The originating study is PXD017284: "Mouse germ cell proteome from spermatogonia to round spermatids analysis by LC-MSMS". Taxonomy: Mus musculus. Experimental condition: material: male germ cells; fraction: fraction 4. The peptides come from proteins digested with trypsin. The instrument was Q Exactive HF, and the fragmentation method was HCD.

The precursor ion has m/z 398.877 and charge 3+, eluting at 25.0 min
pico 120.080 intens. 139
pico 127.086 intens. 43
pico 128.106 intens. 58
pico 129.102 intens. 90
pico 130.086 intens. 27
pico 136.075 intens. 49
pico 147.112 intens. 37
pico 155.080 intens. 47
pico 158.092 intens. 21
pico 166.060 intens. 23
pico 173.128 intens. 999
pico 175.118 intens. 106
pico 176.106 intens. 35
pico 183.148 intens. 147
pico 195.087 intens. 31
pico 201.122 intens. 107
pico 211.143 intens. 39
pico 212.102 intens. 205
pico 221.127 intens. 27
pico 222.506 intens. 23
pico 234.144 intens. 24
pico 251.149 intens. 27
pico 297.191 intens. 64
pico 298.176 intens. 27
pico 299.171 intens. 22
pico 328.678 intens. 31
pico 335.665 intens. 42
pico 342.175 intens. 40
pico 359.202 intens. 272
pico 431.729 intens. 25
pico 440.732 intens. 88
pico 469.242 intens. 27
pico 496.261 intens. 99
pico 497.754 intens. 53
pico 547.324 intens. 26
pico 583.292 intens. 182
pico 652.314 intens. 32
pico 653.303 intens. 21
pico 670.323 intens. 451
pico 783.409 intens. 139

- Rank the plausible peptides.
  1) SLGGPLSSHPSR [99%]

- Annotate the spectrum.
  GP-CO internal at 127.09, GP internal at 155.08, y1-NH3 at 158.09, a2 at 173.13, y1 at 175.12, PL-CO internal at 183.15, b2 at 201.12, PL internal at 211.14, GGP internal at 212.10, PLS internal at 298.18, y6(2+) at 335.67, y3-NH3 at 342.18, y3 at 359.20, y8-H2O(2+) at 431.73, y8(2+) at 440.73, y9(2+) at 469.24, y4 at 496.26, y10(2+) at 497.75, y5 at 583.29, y6-H2O at 652.31, y6-NH3 at 653.30, y6 at 670.32, y7 at 783.41

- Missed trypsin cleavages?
  No missed sites.